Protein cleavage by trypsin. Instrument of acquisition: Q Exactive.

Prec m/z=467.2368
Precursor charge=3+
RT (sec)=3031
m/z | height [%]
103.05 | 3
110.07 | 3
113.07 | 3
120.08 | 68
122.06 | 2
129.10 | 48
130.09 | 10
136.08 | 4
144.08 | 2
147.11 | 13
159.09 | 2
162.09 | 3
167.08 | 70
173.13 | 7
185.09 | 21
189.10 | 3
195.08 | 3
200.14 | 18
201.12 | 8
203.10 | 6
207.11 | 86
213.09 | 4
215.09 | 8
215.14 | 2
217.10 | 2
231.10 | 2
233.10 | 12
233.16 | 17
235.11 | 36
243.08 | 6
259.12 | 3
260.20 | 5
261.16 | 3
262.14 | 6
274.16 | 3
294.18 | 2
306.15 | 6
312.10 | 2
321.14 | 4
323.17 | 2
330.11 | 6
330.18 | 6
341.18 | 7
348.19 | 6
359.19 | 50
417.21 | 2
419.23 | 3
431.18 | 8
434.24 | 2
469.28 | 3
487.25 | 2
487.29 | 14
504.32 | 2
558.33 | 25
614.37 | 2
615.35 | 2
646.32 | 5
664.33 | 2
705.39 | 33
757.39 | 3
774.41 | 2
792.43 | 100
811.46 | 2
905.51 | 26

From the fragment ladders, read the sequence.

From precursor m/z 467.2368 and charge 3+, the neutral mass comes to 1398.689 Da.

y series (read from the C-terminus; start 19.018, water plus a proton):
y1 147.11: +128.09 = K
y2 262.14: +115.03 = D
y3 359.19: +97.05 = P
y4 487.29: +128.10 = K
y5 558.33: +71.04 = A
y6 705.39: +147.06 = F
y7 792.43: +87.04 = S
y8 905.51: +113.08 = L/I
Gap between the last y ion and the whole peptide (MH+): 494.19 = residues left unassigned

These steps get as far as [494.19 Da]LSFAKPDK, leaving the gaps open. L stands for leucine or isoleucine, which have the same mass.

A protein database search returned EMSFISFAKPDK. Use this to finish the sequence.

494.19 = EMSF (calculated 494.184)
Its calculated mass is 1398.685 Da, and the precursor gives 1398.689.

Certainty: almost certain, 99%
Identified fragments: imm(F) = 120.08, y1-H2O = 129.10, y1-NH3 = 130.09, y1 = 147.11, int IS-CO = 173.13, int PD-CO = 185.09, int AK = 200.14, int IS = 201.12, int SF-CO = 207.11, int PD = 213.09, int SF-H2O = 217.10, a2 = 233.10, int FI-CO = 233.16, int SF = 235.11, b2-H2O = 243.08, int FI = 261.16, y2 = 262.14, int SFA = 306.15, b3-H2O = 330.11, int SFI-H2O = 330.18, y3-H2O = 341.18, int SFI = 348.19, y3 = 359.19, int ISFA = 419.23, int SFAK = 434.24, y4-H2O = 469.28, y4 = 487.29, y5 = 558.33, y6 = 705.39, y7-H2O = 774.41, y7 = 792.43, y8 = 905.51